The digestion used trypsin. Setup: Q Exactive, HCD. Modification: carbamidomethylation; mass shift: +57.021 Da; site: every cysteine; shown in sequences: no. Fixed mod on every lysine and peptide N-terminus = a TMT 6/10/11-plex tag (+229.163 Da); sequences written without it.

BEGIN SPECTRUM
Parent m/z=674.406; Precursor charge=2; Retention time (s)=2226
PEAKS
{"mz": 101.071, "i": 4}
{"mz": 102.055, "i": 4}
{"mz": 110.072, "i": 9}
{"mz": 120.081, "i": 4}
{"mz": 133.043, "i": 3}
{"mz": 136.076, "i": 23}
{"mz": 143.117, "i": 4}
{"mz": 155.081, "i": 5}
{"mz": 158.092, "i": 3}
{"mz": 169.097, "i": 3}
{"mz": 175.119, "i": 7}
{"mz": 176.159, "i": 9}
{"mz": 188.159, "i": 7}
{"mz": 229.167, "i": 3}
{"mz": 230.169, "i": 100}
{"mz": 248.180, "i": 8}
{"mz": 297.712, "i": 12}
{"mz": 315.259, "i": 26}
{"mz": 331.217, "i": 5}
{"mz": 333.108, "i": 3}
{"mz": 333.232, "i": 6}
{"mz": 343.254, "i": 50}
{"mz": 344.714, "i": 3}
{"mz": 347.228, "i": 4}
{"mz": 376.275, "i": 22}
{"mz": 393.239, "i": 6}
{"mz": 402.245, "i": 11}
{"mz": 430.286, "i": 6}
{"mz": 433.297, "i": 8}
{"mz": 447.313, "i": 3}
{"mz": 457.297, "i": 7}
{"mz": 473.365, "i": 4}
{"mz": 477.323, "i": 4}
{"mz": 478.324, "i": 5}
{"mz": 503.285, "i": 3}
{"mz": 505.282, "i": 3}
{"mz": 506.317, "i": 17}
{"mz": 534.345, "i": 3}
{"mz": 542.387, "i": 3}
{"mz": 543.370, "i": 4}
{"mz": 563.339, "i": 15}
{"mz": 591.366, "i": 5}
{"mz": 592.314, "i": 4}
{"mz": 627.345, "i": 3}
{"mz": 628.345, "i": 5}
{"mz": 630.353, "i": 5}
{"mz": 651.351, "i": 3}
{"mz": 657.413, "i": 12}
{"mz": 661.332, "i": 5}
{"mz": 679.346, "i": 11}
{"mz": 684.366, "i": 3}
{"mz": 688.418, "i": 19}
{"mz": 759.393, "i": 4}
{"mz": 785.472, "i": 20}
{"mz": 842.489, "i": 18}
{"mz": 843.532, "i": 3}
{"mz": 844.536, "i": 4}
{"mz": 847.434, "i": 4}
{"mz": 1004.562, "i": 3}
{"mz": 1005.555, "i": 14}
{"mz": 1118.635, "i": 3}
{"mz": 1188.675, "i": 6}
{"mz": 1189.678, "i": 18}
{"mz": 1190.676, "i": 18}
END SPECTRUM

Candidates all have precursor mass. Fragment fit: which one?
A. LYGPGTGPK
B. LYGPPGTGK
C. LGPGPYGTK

Option B. b and y ions matched to peaks: 11 for A, 14 for B and 6 for C.

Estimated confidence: 99%
Ion assignments: 136.076 (imm(Y)), 155.081 (internal-GP), 230.169 (intact tag), 315.259 (a1), 343.254 (b1), 344.714 (y5++), 376.275 (y1), 393.239 (y6++), 433.297 (y2), 478.324 (a2), 503.285 (y8++), 506.317 (b2), 534.345 (y3), 563.339 (b3), 591.366 (y4), 688.418 (y5), 785.472 (y6), 842.489 (y7), 1005.555 (y8)